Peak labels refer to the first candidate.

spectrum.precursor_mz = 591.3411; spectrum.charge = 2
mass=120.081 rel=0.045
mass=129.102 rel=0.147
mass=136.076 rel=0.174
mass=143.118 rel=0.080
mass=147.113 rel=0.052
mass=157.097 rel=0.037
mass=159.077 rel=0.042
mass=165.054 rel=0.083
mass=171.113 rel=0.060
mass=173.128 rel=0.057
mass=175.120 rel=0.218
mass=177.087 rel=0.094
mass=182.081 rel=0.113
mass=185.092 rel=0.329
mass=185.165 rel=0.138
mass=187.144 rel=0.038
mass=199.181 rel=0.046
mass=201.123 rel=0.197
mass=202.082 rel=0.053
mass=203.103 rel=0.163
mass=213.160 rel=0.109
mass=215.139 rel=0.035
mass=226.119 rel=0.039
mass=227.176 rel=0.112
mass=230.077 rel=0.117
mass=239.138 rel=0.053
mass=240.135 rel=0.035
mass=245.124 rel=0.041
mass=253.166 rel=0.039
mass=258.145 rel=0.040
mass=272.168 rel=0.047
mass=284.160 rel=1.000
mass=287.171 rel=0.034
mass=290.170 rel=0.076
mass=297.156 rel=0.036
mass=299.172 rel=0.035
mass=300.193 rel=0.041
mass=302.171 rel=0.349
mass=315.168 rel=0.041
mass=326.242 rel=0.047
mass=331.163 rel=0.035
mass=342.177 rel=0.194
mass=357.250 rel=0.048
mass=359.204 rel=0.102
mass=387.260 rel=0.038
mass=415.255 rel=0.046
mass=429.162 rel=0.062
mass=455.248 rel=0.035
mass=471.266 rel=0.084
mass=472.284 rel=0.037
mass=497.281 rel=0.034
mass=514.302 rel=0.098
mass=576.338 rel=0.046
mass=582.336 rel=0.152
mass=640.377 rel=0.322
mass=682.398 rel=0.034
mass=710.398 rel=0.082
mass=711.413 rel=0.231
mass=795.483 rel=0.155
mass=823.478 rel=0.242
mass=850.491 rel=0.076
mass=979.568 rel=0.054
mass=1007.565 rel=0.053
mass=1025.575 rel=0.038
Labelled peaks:
m/z 175.120: y1
m/z 202.082: b3
m/z 240.135: int(APA)
m/z 245.124: y2-NH3
m/z 258.145: int(GSL)
m/z 287.171: a4
m/z 297.156: b4-H2O
m/z 315.168: b4
m/z 342.177: y3-NH3
m/z 359.204: y3
m/z 471.266: b5
m/z 472.284: y4
m/z 582.336: p-H2O 2+
m/z 640.377: y6
m/z 682.398: a8
m/z 710.398: b8
m/z 711.413: y7
m/z 795.483: a9
m/z 823.478: b9
m/z 850.491: y8-NH3
m/z 979.568: a11
m/z 1007.565: b11
Best match: GGSLRAPALPSR (confidence 0.99)
Modified residues: none
Formula: C50H88N18O15
Monoisotopic mass: 1180.6677 Da
Bonds covered: 7 of 11
Observed mass: 1180.668 Da

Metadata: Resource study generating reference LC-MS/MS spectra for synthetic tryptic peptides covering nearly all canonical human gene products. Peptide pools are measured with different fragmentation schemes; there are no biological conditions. Sample details: run type: standard. Fragmented by HCD. No biological sample was used; the peptides were synthesised.